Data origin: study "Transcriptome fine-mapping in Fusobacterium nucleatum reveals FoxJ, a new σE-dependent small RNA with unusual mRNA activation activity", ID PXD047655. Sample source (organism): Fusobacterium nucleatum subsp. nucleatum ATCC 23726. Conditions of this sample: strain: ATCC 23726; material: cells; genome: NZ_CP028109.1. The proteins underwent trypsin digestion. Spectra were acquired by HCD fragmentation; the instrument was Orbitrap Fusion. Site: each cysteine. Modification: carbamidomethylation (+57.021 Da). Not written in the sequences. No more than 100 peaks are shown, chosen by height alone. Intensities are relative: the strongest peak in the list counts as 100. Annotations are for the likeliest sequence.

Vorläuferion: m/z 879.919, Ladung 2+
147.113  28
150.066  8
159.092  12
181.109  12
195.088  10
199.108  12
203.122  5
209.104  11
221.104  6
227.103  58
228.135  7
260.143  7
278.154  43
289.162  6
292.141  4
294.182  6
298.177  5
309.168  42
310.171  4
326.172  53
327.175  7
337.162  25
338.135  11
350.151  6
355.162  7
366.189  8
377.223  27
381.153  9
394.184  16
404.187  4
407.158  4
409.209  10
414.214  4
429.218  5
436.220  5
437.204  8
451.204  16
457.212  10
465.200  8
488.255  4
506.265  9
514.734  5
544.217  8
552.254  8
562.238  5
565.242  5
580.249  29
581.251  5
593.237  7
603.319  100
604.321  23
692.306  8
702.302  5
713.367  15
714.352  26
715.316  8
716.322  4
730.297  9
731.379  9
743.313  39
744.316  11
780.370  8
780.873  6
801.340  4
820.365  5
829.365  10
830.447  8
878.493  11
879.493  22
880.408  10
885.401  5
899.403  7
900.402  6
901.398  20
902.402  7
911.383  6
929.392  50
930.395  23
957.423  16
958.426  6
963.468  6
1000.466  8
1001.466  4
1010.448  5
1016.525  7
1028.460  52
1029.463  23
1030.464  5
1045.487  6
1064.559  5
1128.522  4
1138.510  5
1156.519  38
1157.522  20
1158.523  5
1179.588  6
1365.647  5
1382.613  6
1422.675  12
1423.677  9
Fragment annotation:
* 603.319 = y5
* 227.103 = int PE
* 326.172 = int PEV
* 1028.460 = b10
* 929.392 = b9
* 278.154 = y2
* 309.168 = a4
* 743.313 = b8
* 1156.519 = b11
* 580.249 = b7
* 147.113 = y1
* 377.223 = y3
* 714.352 = y6-NH3
* 337.162 = b4
* 1029.463 = b10 M+1
* 604.321 = y5 M+1
* 930.395 = b9 M+1
* 901.398 = a9
* 1157.522 = b11 M+1
* 394.184 = b5
* 451.204 = b6
* 713.367 = y6-H2O
* 181.109 = int AH-CO
* 199.108 = int PE-CO
* 1422.675 = y12
* 159.092 = immonium W
* 744.316 = b8 M+1
* 209.104 = int AH
* 457.212 = int PEVM
* 195.088 = int HG
* 731.379 = y6
* 1423.677 = y12 M+1
* 381.153 = int HGGE
* 506.265 = y4
* 552.254 = a7
* 465.200 = b9²⁺
* 715.316 = a8
* 830.447 = y7
* 1000.466 = a10
* 366.189 = a5
* 780.370 = y13²⁺
* 355.162 = int QPE
* 228.135 = int VQ
* 902.402 = a9 M+1
* 1016.525 = y8
* 327.175 = int PEV M+1
* 260.143 = y2-H2O
* 350.151 = int YW
* 911.383 = b9-H2O
* 1382.613 = b13
* 780.873 = y13²⁺ M+1
* 1179.588 = y9
* 581.251 = b7 M+1
* 1365.647 = y11
* 514.734 = b10²⁺
* 1010.448 = b10-H2O
* 1138.510 = b11-H2O
* 1030.464 = b10 M+2
* 1158.523 = b11 M+2
* 562.238 = b7-H2O
* 488.255 = y4-H2O
* 310.171 = a4 M+1
* 414.214 = int WVQ
* 1001.466 = a10 M+1
* 716.322 = a8 M+1
* 407.158 = int GGEY
* 1128.522 = a11
Suggested sequence: GAAHGGEYWVQPEVMK
ID confidence: high
PTMs: none
Theoretical neutral mass: 1757.8195 Da
Precursor neutral mass: 1757.823 Da
Residues whose order the peaks leave open: G1-A3